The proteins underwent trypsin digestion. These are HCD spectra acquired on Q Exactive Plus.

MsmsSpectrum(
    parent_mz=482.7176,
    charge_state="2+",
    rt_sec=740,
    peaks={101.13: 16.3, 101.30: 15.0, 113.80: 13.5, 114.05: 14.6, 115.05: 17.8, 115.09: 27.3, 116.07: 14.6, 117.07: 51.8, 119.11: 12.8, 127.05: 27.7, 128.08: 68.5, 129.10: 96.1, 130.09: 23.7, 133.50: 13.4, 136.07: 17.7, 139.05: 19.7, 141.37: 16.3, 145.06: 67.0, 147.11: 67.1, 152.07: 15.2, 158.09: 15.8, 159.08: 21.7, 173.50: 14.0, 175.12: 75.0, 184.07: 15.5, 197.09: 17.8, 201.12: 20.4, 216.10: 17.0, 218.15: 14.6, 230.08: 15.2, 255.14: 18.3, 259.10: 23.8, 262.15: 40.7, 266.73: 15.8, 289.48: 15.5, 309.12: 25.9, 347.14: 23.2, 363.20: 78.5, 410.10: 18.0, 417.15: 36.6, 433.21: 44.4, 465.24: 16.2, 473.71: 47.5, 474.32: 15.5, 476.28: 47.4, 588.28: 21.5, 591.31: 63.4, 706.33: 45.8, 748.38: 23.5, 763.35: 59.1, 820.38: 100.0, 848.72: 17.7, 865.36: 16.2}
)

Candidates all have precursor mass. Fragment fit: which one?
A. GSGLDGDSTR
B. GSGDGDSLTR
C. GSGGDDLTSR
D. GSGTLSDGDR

Choose C, GSGGDDLTSR. Matched ions (b and y): 5 for A, 6 for B, 10 for C and 4 for D.

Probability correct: 0.90
Annotation:
820.38	y8+
363.20	y3+
175.12	y1+
145.06	b2+
591.31	y5+
763.35	y7+
117.07	a2+
473.71	precursor-H2O++
476.28	y4+
706.33	y6+
262.15	y2+
127.05	b2-H2O+
259.10	b4+
115.05	GG internal
158.09	y1-NH3+
184.07	b3-H2O+
230.08	GGD internal